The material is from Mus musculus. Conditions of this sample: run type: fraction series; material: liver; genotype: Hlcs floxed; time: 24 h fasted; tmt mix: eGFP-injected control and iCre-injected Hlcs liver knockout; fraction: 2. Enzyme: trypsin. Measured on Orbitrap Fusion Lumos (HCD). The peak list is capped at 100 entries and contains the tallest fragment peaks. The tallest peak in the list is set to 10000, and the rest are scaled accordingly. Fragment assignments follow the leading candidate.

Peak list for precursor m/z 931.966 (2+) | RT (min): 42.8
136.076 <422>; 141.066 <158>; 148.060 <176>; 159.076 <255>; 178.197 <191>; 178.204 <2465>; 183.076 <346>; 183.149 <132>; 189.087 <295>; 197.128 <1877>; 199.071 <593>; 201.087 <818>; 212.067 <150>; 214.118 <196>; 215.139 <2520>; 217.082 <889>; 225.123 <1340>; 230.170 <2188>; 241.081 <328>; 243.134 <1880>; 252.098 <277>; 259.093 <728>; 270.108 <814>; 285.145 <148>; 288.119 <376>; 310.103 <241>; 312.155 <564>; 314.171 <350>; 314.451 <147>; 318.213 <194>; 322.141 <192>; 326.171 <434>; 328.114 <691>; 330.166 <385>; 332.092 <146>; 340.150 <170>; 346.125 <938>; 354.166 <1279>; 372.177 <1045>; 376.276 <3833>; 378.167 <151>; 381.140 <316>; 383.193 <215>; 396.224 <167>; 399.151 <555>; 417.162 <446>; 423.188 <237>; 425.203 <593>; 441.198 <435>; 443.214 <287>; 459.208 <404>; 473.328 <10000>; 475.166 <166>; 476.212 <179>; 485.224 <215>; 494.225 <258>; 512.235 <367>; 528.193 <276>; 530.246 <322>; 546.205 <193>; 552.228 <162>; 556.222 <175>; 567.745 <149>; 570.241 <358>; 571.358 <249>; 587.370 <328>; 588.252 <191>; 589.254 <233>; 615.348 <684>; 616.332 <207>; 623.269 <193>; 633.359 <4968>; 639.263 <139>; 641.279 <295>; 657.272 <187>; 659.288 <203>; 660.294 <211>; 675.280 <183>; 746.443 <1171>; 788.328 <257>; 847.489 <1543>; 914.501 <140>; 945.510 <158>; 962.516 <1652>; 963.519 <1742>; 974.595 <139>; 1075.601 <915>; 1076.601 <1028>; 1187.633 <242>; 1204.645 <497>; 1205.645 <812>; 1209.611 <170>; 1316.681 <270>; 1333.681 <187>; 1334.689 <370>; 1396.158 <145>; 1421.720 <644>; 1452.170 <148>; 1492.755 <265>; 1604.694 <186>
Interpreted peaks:
m/z 376.276: y1 +K[+229.1629]
m/z 473.328: y2 +P
m/z 633.359: y3 +C[+57.0215]
m/z 746.443: y4 +I
m/z 847.489: y5 +T
m/z 962.516: y6 +D
m/z 1075.601: y7 +L
m/z 1204.645: y8 +E
m/z 1333.681: y9 +E
m/z 243.134: b2 +EL
m/z 372.177: b3 +E
m/z 443.214: b4 +A
m/z 530.246: b5 +S
m/z 659.288: b6 +E
m/z 788.328: b7 +E
m/z 615.348: y3-H2O
m/z 616.332: y3-NH3
m/z 225.123: b2-H2O
m/z 354.166: b3-H2O
m/z 425.203: b4-H2O
m/z 512.235: b5-H2O
m/z 641.279: b6-H2O
m/z 215.139: a2
m/z 141.066: internal AS-H2O
m/z 159.076: internal AS
m/z 183.076: internal EA-H2O
m/z 189.087: internal SE-CO
m/z 199.071: internal SE-H2O
m/z 201.087: internal EA
m/z 217.082: internal SE
m/z 241.081: internal EE-H2O
m/z 259.093: internal EE
m/z 270.108: internal EAS-H2O
m/z 288.119: internal EAS
m/z 312.155: internal LDT-H2O
m/z 314.171: internal LEA
m/z 328.114: internal SEE-H2O
m/z 330.166: internal LDT
m/z 346.125: internal SEE
m/z 417.162: internal EASE
m/z 459.208: internal SEEL
m/z 230.170: tag ion
m/z 963.519: y6 iso1
m/z 1076.601: y7 iso1
Candidate: ELEASEELDTIC[+57.0215]PK[+229.1629], 99%
Calculated monoisotopic mass: 1861.9182 Da
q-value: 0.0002
Protein match: Glutaredoxin-3 (Glrx3, Q9CQM9)
Protein's organism: Mus musculus
Order not shown by the fragments: E1-L2